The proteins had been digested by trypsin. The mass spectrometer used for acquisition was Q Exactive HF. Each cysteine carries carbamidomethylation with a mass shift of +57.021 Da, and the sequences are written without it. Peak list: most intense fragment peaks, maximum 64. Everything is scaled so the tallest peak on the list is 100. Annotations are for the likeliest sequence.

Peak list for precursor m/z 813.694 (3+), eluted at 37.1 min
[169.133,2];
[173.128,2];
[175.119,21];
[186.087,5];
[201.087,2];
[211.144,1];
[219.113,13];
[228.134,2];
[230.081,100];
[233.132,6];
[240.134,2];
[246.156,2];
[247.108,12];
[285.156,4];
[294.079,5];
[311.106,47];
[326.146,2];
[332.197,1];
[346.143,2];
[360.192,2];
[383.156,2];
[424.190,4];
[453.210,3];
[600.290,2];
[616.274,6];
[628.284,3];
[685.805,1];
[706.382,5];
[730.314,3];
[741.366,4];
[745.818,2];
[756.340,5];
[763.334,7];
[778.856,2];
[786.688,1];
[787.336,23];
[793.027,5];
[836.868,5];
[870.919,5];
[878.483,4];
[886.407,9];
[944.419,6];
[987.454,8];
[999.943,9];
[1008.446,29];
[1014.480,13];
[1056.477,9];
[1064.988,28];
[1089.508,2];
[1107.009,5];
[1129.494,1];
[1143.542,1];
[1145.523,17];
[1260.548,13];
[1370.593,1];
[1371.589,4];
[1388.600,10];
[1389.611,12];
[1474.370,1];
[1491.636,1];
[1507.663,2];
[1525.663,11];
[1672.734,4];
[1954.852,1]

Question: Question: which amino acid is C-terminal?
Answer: R (arginine).

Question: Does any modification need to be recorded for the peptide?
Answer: Yes, oxidation on M2.

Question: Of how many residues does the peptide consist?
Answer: Length: 21 residues.

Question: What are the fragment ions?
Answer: y1 +R at 175.119, y3 +YD at 453.210, y4 +Y at 616.274, y5 +N at 730.314, y6 +G at 787.336, y7 +V at 886.407, y8 +T at 987.454, y10 +GT at 1145.523, y11 +D at 1260.548, y12 +Q at 1388.600, y13 +H at 1525.663, y13(2+) at 763.334, y14 +F at 1672.734, y14(2+) at 836.868, y16(2+) +SQ at 944.419, y18(2+) +GA at 1008.446, y19(2+) +I at 1064.988, b2 +YM[+15.9949] at 311.106, b3 +I at 424.190, y12-H2O at 1370.593, y12-NH3 at 1371.589, y12-H2O(2+) at 685.805, y13-H2O at 1507.663, y19-NH3(2+) at 1056.477, y20-H2O(2+) at 1129.494, b2-CH4SO at 247.108, b3-CH4SO at 360.192, y12 iso1 at 1389.611

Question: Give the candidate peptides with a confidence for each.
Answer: YM[+15.9949]IGASQFHQDGTTVGNYYDR
Conf.: confident

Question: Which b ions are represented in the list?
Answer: b2 and b3.

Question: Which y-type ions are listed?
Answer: y1, y3, y4, y5, y6, y7, y8, y10, y11, y12, y13, y14, y16, y18 and y19.

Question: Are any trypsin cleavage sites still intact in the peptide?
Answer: Count: 0.